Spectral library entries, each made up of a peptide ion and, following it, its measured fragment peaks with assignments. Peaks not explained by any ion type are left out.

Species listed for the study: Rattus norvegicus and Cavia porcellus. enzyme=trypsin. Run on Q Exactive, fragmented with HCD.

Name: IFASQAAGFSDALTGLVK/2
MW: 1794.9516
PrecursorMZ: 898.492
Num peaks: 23
129.103 320 y1-H2O
130.086 209 y1-NH3
147.113 382 y1
159.077 229 internal-AS
171.113 171 internal-GL
200.103 225 internal-QA
215.141 242 internal-LT
216.099 345 internal-SQ
219.113 288 internal-FA
233.165 989 a2
261.161 999 b2
269.126 325 internal-ASQ-H2O
272.162 309 internal-LTG
287.136 246 internal-ASQ
332.199 273 b3
358.172 218 internal-ASQA
416.289 317 y4
517.335 522 y5
630.428 169 y6
701.456 242 y7
903.511 207 y9
1107.599 548 y11
1249.683 312 y13
Certainty: very strong

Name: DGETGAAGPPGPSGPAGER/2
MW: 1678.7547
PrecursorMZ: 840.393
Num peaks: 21
155.082 129 internal-GP
159.077 118 internal-TG
175.119 256 y1
187.072 92 internal-GE
226.119 87 internal-AGP
230.114 105 internal-TGA
302.099 141 b3
442.158 104 b5-H2O
462.732 144 y10^2+
511.260 591 y11^2+
513.197 170 b6-H2O
529.273 151 y5
586.297 194 y6
907.425 102 y10-NH3
924.450 422 y10
1003.499 95 y11-H2O
1021.513 720 y11
1061.506 120 y12-NH3
1078.533 999 y12
1149.571 478 y13
1277.629 171 y15
Certainty: very strong